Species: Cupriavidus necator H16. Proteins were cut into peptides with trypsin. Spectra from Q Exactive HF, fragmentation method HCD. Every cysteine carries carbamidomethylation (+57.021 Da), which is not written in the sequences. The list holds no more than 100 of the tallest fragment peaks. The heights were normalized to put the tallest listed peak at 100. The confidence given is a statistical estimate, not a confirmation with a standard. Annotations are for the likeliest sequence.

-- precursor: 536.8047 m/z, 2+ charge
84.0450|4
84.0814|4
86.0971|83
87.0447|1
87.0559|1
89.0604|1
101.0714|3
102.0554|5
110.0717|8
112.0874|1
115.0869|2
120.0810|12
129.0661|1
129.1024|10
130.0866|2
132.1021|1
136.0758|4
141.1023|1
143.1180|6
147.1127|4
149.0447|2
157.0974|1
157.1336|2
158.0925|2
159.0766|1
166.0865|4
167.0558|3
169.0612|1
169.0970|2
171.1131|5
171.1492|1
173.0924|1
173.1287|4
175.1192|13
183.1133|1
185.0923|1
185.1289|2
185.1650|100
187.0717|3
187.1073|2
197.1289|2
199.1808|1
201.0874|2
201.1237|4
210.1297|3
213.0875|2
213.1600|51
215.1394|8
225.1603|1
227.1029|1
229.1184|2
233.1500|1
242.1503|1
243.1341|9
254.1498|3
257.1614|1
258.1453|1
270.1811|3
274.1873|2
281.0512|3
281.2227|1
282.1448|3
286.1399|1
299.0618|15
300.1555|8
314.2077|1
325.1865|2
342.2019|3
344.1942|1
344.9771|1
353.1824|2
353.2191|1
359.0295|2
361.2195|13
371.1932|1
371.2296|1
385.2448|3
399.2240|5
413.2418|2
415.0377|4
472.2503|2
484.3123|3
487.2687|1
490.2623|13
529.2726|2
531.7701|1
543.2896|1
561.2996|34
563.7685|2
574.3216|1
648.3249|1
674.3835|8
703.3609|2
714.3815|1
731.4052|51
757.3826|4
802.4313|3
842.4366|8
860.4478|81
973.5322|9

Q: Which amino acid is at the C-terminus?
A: Arginine, i.e. R.

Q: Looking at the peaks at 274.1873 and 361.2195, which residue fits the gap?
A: The difference is 87.0322, which corresponds to serine (S), residue mass 87.0320.

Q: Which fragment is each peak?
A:
175.1192: y1 +R
274.1873: y2 +V
361.2195: y3 +S
490.2623: y4 +E
561.2996: y5 +A
674.3835: y6 +L
731.4052: y7 +G
860.4478: y8 +E
973.5322: y9 +L
487.2687: y9(2+)
213.1600: b2 +VL
342.2019: b3 +E
399.2240: b4 +G
158.0925: y1-NH3
257.1614: y2-NH3
344.1942: y3-NH3
472.2503: y4-H2O
543.2896: y5-H2O
714.3815: y7-NH3
842.4366: y8-H2O
185.1650: a2
314.2077: a3
371.2296: a4
143.1180: internal GL-CO
157.1336: internal LA-CO
159.0766: internal EG-CO
169.0612: internal EG-H2O
169.0970: internal SV-H2O
171.1131: internal GL
173.0924: internal AE-CO
185.1289: internal LA
187.0717: internal EG
187.1073: internal SV
201.0874: internal AE
215.1394: internal LE-CO
242.1503: internal GLA
243.1341: internal LE
282.1448: internal LEG-H2O
300.1555: internal LEG
371.1932: internal EGLA
413.2418: internal LEGL
84.0450: Imm-E-H2O
86.0971: Imm-L/I
102.0554: Imm-E
112.0874: Imm-R-NH3

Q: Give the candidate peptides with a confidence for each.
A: VLEGLAESVR [very strong]

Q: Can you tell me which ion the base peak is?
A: Peak at m/z 185.1650, assigned a2: the first 2 residues (VL), charge 1+, minus CO.

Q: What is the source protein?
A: Phospho-2-dehydro-3-deoxyheptonate aldolase (aroG, A0AAE5ZC10), residues 341 to 350 (shared; other genes: 1).

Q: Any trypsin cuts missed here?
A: It has none.

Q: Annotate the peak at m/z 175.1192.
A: For m/z 175.1192, the assignment is y1: the last residue (R), charge 1+.